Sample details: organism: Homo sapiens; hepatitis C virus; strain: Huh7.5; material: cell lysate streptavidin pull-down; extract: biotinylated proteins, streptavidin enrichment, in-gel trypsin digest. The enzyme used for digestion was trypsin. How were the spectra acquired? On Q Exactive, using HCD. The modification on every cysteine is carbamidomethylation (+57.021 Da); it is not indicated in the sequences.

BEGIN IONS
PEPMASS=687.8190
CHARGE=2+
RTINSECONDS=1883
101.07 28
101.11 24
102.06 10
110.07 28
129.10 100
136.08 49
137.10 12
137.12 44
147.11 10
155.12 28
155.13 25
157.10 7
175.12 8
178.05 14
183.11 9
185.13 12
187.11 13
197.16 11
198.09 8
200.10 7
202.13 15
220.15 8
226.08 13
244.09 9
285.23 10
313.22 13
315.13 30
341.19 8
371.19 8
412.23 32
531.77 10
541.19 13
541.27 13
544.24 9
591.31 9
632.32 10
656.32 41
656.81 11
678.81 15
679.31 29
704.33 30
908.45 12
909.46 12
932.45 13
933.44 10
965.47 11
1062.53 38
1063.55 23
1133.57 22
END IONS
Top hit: QDAQDLYEAGEK(+8.01)
Conf.: 0.99
Could also be: none
PTMs: a heavy SILAC label on K12
Chemical formula: C51[13C]6H87N13[15N]2O24
Theoretical neutral mass: 1373.6190 Da
Error: +3.2 ppm
Protein: Annexin A4 (ANXA4, P09525)
Residues: 173-184
Measured neutral mass: 1373.623 Da
Order not fixed by the main ion series: Q1-D2, D5-L6, G10-E11
Peak assignments:
a1	101.07
imm(E)	102.06
imm(Y)	136.08
y1-H2O	137.12
y1	155.13
b2-H2O	226.08
b2	244.09
b3	315.13
y3	341.19
y4	412.23
b5-NH3	541.19
y5	541.27
precursor-H2O 2+	678.81
precursor-NH3 2+	679.31
y6	704.33
y8	932.45